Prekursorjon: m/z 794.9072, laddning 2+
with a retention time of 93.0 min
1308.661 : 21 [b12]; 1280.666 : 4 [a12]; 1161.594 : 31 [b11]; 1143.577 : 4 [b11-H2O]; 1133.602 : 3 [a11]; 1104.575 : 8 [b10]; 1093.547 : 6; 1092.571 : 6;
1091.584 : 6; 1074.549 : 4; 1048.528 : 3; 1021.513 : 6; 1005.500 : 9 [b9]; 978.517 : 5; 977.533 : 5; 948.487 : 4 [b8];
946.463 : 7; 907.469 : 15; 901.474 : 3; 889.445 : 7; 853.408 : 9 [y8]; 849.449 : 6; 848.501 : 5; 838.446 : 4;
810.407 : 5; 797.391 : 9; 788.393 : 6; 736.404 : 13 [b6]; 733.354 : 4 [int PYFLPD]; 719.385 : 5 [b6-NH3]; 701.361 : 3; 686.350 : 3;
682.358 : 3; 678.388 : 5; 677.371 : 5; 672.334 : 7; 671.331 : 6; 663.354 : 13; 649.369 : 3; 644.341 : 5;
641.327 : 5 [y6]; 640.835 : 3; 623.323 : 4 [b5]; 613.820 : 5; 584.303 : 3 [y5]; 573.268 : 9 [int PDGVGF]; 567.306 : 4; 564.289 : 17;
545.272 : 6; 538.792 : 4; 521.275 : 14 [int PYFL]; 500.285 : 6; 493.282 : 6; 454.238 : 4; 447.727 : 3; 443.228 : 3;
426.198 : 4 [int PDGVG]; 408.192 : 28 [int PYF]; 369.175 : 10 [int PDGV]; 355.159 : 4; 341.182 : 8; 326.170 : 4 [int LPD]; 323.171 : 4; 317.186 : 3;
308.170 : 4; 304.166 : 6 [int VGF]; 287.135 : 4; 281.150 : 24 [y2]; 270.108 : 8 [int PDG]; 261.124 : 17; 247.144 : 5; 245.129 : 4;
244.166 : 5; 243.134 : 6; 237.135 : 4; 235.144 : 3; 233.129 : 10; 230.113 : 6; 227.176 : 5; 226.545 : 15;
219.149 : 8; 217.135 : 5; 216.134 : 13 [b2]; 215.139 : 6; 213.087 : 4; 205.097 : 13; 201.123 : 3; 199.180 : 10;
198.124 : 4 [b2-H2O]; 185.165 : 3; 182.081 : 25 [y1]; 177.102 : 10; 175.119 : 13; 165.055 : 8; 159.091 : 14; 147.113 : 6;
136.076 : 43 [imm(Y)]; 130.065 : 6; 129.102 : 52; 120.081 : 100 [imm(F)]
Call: SKPYFLPDGVGFVY
Confidence in the match: near certain, 99%
Modifications: none
Molecular formula: C79H109N15O20
Theoretical neutral mass: 1587.7973 Da
Share of listed intensity explained: 46%
Cleavages seen: 9 of 13
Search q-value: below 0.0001
Protein's organism: Fervidobacterium pennivorans
Precursor neutral mass: 1587.800 Da
Residues whose order the peaks leave open: S1-K2, P3-F5, P7-D8

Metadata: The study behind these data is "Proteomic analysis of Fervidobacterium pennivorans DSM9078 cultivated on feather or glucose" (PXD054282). Organism: Fervidobacterium pennivorans DSM 9078. Conditions of this sample: strain: DSM 9078; genome: CP003260. Enzyme: trypsin. Spectrometer: Orbitrap Exploris 480.